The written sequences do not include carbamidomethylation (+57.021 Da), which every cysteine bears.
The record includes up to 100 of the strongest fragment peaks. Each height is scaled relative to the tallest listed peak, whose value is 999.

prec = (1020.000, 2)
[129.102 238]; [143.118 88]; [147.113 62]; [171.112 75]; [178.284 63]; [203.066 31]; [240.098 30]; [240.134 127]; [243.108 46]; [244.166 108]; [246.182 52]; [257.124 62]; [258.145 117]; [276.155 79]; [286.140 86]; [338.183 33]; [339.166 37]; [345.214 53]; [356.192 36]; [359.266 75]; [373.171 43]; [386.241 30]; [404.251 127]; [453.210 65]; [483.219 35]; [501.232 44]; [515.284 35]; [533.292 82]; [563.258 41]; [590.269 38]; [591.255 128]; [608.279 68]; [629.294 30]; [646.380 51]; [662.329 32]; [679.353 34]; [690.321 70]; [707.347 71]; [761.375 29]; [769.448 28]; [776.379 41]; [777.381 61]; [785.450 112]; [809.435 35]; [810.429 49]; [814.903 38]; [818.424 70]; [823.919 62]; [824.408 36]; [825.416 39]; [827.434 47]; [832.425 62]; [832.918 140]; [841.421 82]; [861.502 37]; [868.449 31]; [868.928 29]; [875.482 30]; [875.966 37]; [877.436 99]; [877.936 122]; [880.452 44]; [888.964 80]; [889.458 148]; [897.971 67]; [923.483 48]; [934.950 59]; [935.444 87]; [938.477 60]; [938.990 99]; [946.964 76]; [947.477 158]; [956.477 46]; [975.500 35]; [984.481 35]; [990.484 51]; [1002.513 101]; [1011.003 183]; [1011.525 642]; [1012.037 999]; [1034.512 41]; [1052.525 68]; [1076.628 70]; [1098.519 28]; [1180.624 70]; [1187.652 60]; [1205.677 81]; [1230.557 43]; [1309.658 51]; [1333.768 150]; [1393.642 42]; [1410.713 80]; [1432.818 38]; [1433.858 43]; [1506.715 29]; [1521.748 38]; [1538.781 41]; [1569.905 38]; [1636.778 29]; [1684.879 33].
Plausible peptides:
- AVDSQQTEKENYLEKEK: high
Modifications: none; Molecular formula: C86H139N23O34; Calculated mass: 2037.9855 Da; Share of listed intensity explained: 32%; Cleavages seen: 16 of 16; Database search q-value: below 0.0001; Source protein: Shugoshin 2A (Sgo2a, Q7TSY8); Location: 1005-1021; Observed mass: 2037.985 Da
Annotated peaks: y(1)-H2O = 129.10 | a(2) = 143.12 | y(1) = 147.11 | b(2) = 171.11 | a(3) = 258.15 | y(2) = 276.16 | b(3) = 286.14 | b(4) = 373.17 | y(3)-H2O = 386.24 | y(3) = 404.25 | b(5)-H2O = 483.22 | b(5) = 501.23 | y(4)-H2O = 515.28 | y(4) = 533.29 | b(6) = 629.29 | y(5) = 646.38 | y(12)-NH3 2+ = 761.38 | y(6) = 809.44 | y(13)-NH3 2+ = 825.42 | y(14)-NH3 2+ = 868.93 | y(14) 2+ = 877.44 | y(14) 2+ isotope = 877.94 | y(7) = 923.48 | y(15) 2+ = 934.95 | y(15) 2+ isotope = 935.44 | y(16) 2+ = 984.48 | parent-H2O 2+ = 1011.00 | y(8)-H2O = 1034.51 | y(8) = 1052.53 | b(10)-H2O = 1098.52 | y(9) = 1180.62 | b(11) = 1230.56 | y(10) = 1309.66 | b(12) = 1393.64 | y(11) = 1410.71 | b(13) = 1506.72 | y(12)-NH3 = 1521.75 | y(12) = 1538.78

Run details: The analysed material came from Mus musculus. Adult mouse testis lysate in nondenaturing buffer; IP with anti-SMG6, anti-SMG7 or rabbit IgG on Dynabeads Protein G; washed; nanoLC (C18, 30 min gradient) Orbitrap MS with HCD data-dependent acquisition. Sample details: material: chromatoid body from testis; genotype: control (Smg6 floxed, Ngn3-Cre negative); extract: DDX4 immunoprecipitation (chromatoid body isolation). Enzyme: trypsin. Fragmentation by HCD; spectra measured on LTQ Orbitrap Elite.